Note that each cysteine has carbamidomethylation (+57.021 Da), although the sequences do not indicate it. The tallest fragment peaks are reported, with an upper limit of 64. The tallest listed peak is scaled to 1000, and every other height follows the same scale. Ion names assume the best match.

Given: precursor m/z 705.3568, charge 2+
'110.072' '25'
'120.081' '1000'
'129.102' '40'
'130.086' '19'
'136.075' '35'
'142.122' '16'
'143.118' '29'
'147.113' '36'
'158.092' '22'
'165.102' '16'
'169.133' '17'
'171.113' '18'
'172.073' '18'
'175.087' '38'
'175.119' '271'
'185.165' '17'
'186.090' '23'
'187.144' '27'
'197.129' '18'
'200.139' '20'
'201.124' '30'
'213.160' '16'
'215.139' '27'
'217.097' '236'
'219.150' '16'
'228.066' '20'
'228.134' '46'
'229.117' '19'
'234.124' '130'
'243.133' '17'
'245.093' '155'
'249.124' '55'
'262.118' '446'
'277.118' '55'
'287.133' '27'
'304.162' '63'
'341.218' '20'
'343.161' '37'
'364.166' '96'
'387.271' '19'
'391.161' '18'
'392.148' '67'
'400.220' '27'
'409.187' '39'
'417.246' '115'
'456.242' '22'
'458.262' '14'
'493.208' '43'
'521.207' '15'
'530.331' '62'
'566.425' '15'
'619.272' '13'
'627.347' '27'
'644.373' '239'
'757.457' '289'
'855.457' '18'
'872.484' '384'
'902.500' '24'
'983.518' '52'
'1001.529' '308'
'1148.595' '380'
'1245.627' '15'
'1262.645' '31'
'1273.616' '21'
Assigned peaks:
| m/z | ion |
|---|---|
| 175.119 | y_1 |
| 304.162 | y_2 |
| 417.246 | y_3 |
| 530.331 | y_4 |
| 644.373 | y_5 |
| 757.457 | y_6 |
| 872.484 | y_7 |
| 1001.529 | y_8 |
| 1148.595 | y_9 |
| 1262.645 | y_10 |
| 262.118 | b_2 |
| 409.187 | b_3 |
| 158.092 | y_1-NH3 |
| 287.133 | y_2-NH3 |
| 400.220 | y_3-NH3 |
| 627.347 | y_5-NH3 |
| 855.457 | y_7-NH3 |
| 983.518 | y_8-H2O |
| 245.093 | b_2-NH3 |
| 521.207 | b_4-NH3 |
| 234.124 | a_2 |
| 200.139 | internal IN-CO |
| 201.124 | internal DI-CO |
| 215.139 | internal LE-CO |
| 228.134 | internal IN |
| 229.117 | internal DI |
| 243.133 | internal LE |
| 249.124 | internal FE-CO |
| 277.118 | internal FE |
| 341.218 | internal INI |
| 343.161 | internal DIN |
| 391.161 | internal NFE |
| 392.148 | internal FED |
| 456.242 | internal DINI |
| 120.081 | imm(F) |
Top hit: FNFEDINILER
Probability: 0.99
Modified residues: none
Calculated monoisotopic mass: 1408.6987 Da
Precursor error: +0.3 ppm
Matched intensity: 83%
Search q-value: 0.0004

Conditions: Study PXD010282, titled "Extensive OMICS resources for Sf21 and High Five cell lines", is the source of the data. Species listed for the study: Spodoptera frugiperda and Trichoplusia ni. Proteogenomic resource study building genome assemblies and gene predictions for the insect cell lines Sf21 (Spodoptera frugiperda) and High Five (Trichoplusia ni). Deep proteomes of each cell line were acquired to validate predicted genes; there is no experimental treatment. Conditions of this sample: strain: Sf21; material: cells; extract: tryptic peptides, high pH reversed-phase prefractionated; method: MaxQuant Andromeda peak list, HCD FTMS. Proteolysis: trypsin. Charge deconvolution was applied to those fragments whose charge was readable.